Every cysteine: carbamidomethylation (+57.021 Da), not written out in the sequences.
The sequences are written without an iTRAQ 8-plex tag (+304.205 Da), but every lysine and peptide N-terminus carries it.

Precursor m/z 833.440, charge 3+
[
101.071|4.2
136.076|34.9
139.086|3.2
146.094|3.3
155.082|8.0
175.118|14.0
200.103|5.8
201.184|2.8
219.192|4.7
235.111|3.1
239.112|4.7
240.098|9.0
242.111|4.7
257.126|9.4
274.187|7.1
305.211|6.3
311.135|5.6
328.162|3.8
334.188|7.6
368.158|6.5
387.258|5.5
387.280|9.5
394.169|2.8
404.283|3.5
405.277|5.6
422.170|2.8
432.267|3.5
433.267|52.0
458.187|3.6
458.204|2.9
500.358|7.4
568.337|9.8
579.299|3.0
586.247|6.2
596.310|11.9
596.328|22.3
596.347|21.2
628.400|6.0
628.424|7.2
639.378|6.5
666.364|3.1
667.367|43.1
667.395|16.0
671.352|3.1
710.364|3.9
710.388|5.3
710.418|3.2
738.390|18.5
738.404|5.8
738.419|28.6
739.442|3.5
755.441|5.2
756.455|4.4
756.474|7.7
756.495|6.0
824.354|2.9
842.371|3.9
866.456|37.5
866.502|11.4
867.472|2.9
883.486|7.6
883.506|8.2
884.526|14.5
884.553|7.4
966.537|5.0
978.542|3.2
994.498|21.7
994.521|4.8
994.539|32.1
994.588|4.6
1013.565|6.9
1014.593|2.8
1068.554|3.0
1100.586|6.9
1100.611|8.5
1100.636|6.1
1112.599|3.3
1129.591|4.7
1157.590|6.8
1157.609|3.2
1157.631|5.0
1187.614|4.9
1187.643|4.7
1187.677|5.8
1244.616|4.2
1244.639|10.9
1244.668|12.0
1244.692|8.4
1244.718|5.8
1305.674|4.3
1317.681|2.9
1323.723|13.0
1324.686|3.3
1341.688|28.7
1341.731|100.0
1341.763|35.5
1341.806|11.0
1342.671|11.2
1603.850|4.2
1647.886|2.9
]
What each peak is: 175.118 [y1] | 274.187 [y2] | 500.358 [y4] | 628.424 [y5] | 756.474 [y6] | 884.526 [y7] | 1013.565 [y8] | 1100.611 [y9] | 1187.643 [y10] | 1244.668 [y11] | 1341.731 [y12] | 671.352 [y12^2] | 433.267 [b1] | 596.328 [b2] | 667.367 [b3] | 738.404 [b4] | 866.456 [b5] | 994.521 [b6] | 1157.590 [b7] | 739.442 [y6-NH3] | 1323.723 [y12-H2O] | 1324.686 [y12-NH3] | 579.299 [b2-NH3] | 405.277 [a1] | 568.337 [a2] | 639.378 [a3] | 1129.591 [a7] | 155.082 [PG internal] | 200.103 [AQ internal] | 242.111 [PGS internal] | 328.162 [AQQ internal] | 458.187 [PGSSE internal] | 586.247 [PGSSEQ internal] | 101.071 [imm(Q)] | 136.076 [imm(Y)] | 305.211 [intact tag]
Candidates, best first:
- QYAAQQYPGSSEQQQLLVR (0.99)
Modified residues: only the fixed ones
Monoisotopic mass: 2497.2868 Da
Matched intensity: 49%
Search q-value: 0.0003
Source protein: Acyl-CoA binding domain containing 3 (ACBD3, A0ABI7WT68)
Protein positions: 260-278
Precursor neutral mass: 2497.298 Da
Order not fixed by the main ion series: none

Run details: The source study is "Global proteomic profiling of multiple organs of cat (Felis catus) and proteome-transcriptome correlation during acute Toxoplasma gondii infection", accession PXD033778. Derived from Felis catus. The digest was prepared with trypsin. Instrument = TripleTOF 5600.